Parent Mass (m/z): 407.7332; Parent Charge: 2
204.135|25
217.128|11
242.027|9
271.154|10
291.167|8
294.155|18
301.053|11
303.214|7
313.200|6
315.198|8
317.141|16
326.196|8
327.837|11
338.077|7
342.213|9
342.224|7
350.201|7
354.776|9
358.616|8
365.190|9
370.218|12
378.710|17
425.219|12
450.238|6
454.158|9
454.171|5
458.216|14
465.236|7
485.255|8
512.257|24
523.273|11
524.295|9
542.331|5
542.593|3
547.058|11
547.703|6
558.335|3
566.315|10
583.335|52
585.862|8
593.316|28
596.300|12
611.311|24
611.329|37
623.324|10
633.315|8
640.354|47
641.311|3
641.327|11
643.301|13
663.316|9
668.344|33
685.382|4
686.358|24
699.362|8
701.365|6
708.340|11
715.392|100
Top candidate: VGRGPGSGK (99%)
Modifications: none
Monoisotopic mass: 813.4457 Da
Precursor mass error: +7.5 ppm
Share of listed intensity explained: 46%
Backbone bonds with an ion: 6 of 8
Protein: Large ribosomal subunit protein uL15 (rplO, B8H4F3)
Residues: 20-28
Taxon: Caulobacter vibrioides
Precursor neutral mass: 813.452 Da
Order not shown by the fragments: G2-R3, P5-G6
Fragment assignments: 204.135 (y2); 291.167 (y3); 715.392 (y8); 313.200 (b3); 370.218 (b4); 524.295 (b6); 611.329 (b7); 668.344 (b8); 640.354 (y7-H2O); 593.316 (b7-H2O); 342.224 (a4); 583.335 (a7); 271.154 (internal GRG)

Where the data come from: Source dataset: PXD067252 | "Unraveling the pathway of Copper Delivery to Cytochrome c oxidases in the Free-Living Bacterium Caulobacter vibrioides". Sample origin: Caulobacter vibrioides NA1000. The sample: strain: NA1000; material: whole cells. The protease used was trypsin. Instrument used: timsTOF Pro.